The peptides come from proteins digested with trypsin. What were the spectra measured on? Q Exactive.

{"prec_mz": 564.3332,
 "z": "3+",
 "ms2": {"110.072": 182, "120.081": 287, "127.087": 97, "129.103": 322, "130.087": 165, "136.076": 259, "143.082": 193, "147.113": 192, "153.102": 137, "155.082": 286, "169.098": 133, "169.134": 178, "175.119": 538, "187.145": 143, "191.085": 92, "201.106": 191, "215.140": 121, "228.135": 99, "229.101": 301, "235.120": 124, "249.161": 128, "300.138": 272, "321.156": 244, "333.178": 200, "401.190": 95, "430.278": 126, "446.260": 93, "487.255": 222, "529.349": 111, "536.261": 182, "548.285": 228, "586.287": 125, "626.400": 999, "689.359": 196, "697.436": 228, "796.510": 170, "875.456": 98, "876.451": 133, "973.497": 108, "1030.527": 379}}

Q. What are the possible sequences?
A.
#1 LTNGEAPIVVAPVAAIR (secure)

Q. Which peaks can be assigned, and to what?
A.
m/z 175.119: y1
m/z 187.145: a2
m/z 215.140: b2
m/z 430.278: y4
m/z 529.349: y5
m/z 586.287: b6
m/z 626.400: y6
m/z 697.436: y7
m/z 796.510: y8

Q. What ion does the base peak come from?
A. The peak at m/z 626.400 comes from y6, that is, the last 6 residues (PVAAIR), charge 1+.